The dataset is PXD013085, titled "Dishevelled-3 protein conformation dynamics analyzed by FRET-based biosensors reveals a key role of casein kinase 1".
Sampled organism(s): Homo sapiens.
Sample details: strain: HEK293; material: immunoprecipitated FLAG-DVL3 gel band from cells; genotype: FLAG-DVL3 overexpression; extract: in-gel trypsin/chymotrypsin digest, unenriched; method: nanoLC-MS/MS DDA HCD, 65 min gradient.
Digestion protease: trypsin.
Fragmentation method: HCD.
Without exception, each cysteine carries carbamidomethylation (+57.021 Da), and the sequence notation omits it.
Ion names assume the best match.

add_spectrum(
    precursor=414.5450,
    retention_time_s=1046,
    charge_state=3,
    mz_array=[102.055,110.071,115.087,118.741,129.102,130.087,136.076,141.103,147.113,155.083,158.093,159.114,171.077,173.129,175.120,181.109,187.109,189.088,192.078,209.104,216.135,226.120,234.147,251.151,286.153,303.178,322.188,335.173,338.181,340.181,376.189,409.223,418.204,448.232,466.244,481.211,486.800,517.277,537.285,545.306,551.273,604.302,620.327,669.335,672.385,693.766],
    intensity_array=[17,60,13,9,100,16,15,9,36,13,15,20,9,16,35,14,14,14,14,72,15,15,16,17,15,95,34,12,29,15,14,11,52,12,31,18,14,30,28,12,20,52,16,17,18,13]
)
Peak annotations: 175.120: y1, 303.178: y2, 418.204: y3, 517.277: y4, 604.302: y5, 209.104: b2, 322.188: b3, 409.223: b4, 466.244: b5, 537.285: b6, 158.093: y1-NH3, 286.153: y2-NH3, 448.232: b5-H2O, 620.327: b7-H2O, 181.109: a2, 159.114: int. SV-CO, 171.077: int. TS-H2O, 187.109: int. SV, 189.088: int. TS, 251.151: int. HI, 338.181: int. HIS, 110.071: imm H
Interpretation: AHISGATSVDQR
Conf.: 99%
Elemental formula: C50H84N18O19; Bonds covered: 10 of 11; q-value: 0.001; Protein match: Nucleolar RNA helicase 2 (DDX21, Q9NR30); Location: 616-627; Neutral mass: 1240.613 Da; Cleavage: one end was not made by the enzyme; Residues whose order the peaks leave open: A1-H2